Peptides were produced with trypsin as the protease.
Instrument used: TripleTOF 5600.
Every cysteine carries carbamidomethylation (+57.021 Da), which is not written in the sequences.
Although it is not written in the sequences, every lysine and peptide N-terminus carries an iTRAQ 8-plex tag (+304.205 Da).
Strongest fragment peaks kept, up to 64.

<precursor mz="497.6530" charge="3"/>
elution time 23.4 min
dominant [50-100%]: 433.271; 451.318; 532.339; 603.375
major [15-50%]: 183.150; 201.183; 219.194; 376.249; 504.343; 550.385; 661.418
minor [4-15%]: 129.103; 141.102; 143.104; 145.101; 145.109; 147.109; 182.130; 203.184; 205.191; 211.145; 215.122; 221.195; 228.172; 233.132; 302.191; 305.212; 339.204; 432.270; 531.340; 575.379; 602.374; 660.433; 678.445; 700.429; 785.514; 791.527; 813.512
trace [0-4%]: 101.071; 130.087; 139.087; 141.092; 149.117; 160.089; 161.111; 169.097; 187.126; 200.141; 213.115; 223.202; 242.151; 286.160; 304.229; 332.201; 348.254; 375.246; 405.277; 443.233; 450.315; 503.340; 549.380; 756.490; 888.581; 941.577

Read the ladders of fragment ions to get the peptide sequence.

In neutral form, the 3+ precursor at m/z 497.6530 has a mass of 1489.937 Da.

Here is the y series, read from the C-terminus and starting from water plus a proton (19.018):
y1 451.318: +432.300 = K(+304.21)
y2 550.385: +99.067 = V
y3 678.445: +128.060 = Q
y4 791.527: +113.082 = L/I
y5 888.581: +97.054 = P
MH+ - last y ion: 602.36 = unidentified residues

b ladder as read from the N-terminus, with a proton (1.007) as the base:
b1 376.249: +375.242 = A with the terminal +304.21
b2 433.271: +57.022 = G
b3 532.339: +99.068 = V
b4 603.375: +71.036 = A
b5 700.429: +97.054 = P
b6 813.512: +113.083 = L/I
b7 941.577: +128.065 = Q
Beyond the last b ion, up to the whole peptide (MH+, less water): 531.36 = a gap consistent with K(+304.21) + V

It matches AGVAPLQVK, which is 1489.944 Da by calculation. The masses do not tell L from I, so that choice is not read from the ladders.

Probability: 0.99
Ion assignments: 101.071 -> immonium Q, 141.102 -> internal-AP-28, 169.097 -> internal-AP, 183.150 -> internal-PL-28, 211.145 -> internal-PL, 242.151 -> internal-LQ, 305.212 -> tag ion, 339.204 -> internal-PLQ, 348.254 -> a1, 376.249 -> b1, 405.277 -> a2, 433.271 -> b2, 451.318 -> y1, 504.343 -> a3, 532.339 -> b3, 550.385 -> y2, 575.379 -> a4, 603.375 -> b4, 660.433 -> y3-18, 661.418 -> y3-17, 678.445 -> y3, 700.429 -> b5, 785.514 -> a6, 791.527 -> y4, 813.512 -> b6, 888.581 -> y5, 941.577 -> b7